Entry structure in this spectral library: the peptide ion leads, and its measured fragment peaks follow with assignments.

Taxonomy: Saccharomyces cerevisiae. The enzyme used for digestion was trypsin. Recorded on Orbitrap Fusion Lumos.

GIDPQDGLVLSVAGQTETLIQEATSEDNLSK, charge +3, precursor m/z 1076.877
1548.771 | 24 [y14]; 1487.582 | 12; 1447.725 | 20 [y13]; 1345.600 | 13; 1334.641 | 84 [y12]; 1265.672 | 16 [b13];
1221.557 | 100 [y11]; 1204.533 | 60 [y11-NH3]; 1203.547 | 21 [y11-H2O]; 1194.635 | 19 [b12]; 1176.624 | 15 [b12-H2O]; 1095.568 | 16 [b11];
1093.499 | 81 [y10]; 1008.535 | 52 [b10]; 964.457 | 88 [y9]; 895.451 | 71 [b9]; 893.420 | 69 [y8]; 869.435 | 18;
838.429 | 14; 796.382 | 49 [b8]; 792.373 | 65 [y7]; 756.352 | 12; 725.345 | 16; 723.403 | 16;
705.341 | 31 [y6]; 673.305 | 13; 672.802 | 13; 637.785 | 14; 637.285 | 13; 626.278 | 22 [b6];
610.319 | 25 [PQDGLV internal]; 602.278 | 13 [y11-H2O++]; 576.298 | 25 [y5]; 511.251 | 22 [b5]; 461.272 | 24 [y4]; 341.145 | 34 [DPQ internal];
314.134 | 15; 234.145 | 38 [y2]; 226.118 | 12 [PQ internal]; 178.275 | 24
Confidence: 99%

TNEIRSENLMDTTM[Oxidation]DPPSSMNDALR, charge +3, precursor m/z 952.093
1767.752 | 21 [b15]; 1751.756 | 12; 1703.754 | 11 [b15-CH4SO]; 1505.689 | 6 [b13]; 1404.643 | 7 [b12]; 1349.582 | 6 [y12];
1303.594 | 25 [b11]; 1218.541 | 5; 1202.547 | 15 [y11]; 1188.567 | 26 [b10]; 1103.515 | 22; 1087.520 | 100 [y10];
1070.500 | 6 [y10-NH3]; 1069.510 | 5 [y10-H2O]; 1057.527 | 26 [b9]; 1039.516 | 13 [b9-H2O]; 1029.532 | 9 [a9]; 1006.463 | 7;
990.467 | 38 [y9]; 944.443 | 12 [b8]; 893.414 | 10 [y8]; 830.400 | 8 [b7]; 806.382 | 10 [y7]; 744.843 | 6 [b13-H2O++ isotope];
744.343 | 6 [b13-H2O++]; 735.339 | 5; 719.351 | 5 [y6]; 652.301 | 5 [b11++]; 614.325 | 5 [b5]; 588.310 | 5 [y5];
552.261 | 27; 544.264 | 77 [y10++]; 520.262 | 7 [b9-H2O++]; 495.737 | 11 [y9++]; 474.267 | 5 [y4]; 364.117 | 6 [TM[Oxidation]D internal];
359.240 | 8 [y3]; 345.140 | 5 [b3]; 185.092 | 5 [PS internal]; 175.119 | 6 [y1]
Confidence: 99%

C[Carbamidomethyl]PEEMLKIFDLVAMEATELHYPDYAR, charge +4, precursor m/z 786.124
1376.658 | 9 [b11]; 1335.635 | 9 [y11]; 1264.589 | 13 [y10]; 1246.548 | 10 [b10-NH3]; 1163.547 | 9 [y9]; 1128.505 | 13;
1071.505 | 23 [y18++ isotope]; 1071.005 | 15 [y18++]; 1034.505 | 20 [y8]; 997.971 | 21 [y17++ isotope]; 997.469 | 15 [y17++]; 994.820 | 9;
968.991 | 13; 962.469 | 9; 939.956 | 15 [y16++]; 921.421 | 39 [y7]; 912.448 | 19; 911.947 | 11;
888.396 | 10 [b7]; 883.412 | 36 [y15++]; 833.880 | 100 [y14++]; 798.361 | 35 [y13++]; 784.362 | 51 [y6]; 781.872 | 15 [precursor-NH3++++];
781.621 | 13 [precursor-H2O++++]; 760.300 | 26 [b6]; 732.841 | 23 [y12++]; 688.833 | 13 [b11++]; 674.836 | 13; 668.320 | 23 [y11++];
647.216 | 12 [b5]; 632.291 | 16 [b10++]; 621.299 | 63 [y5]; 516.175 | 11 [b4]; 409.219 | 25 [y3]; 387.133 | 11 [b3];
376.187 | 12 [IFD internal]; 178.278 | 13; 178.272 | 15; 175.119 | 9 [y1]
Confidence: 99%

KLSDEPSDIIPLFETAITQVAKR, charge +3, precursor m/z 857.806
1473.842 | 68 [y13]; 1376.789 | 10 [y12]; 1308.703 | 15 [b12]; 1263.705 | 33 [y11]; 1165.615 | 6 [y21++]; 1122.580 | 20;
1116.636 | 31 [y10]; 1098.567 | 100 [b10]; 1080.558 | 8 [b10-H2O]; 1073.093 | 8; 1016.552 | 20; 1007.552 | 9;
1000.064 | 16 [y18++]; 987.594 | 36 [y9]; 985.483 | 54 [b9]; 886.546 | 27 [y8]; 872.399 | 32 [b8]; 860.483 | 11;
852.136 | 9 [precursor-NH3+++]; 815.509 | 33 [y7]; 810.409 | 7; 737.424 | 50 [y13++]; 732.425 | 16; 702.425 | 39 [y6];
632.356 | 12 [y11++]; 631.377 | 7; 612.262 | 7; 601.378 | 11 [y5]; 598.314 | 11 [b11++]; 573.287 | 12 [b5];
570.292 | 8; 526.287 | 8 [PSDII internal]; 494.301 | 6 [y9++]; 487.255 | 16 [PLFE internal]; 444.245 | 7 [b4]; 358.212 | 7 [PLF internal];
211.144 | 11 [IP internal]; 183.149 | 10 [IP-CO internal]; 178.273 | 6; 175.119 | 12 [y1]
Confidence: 99%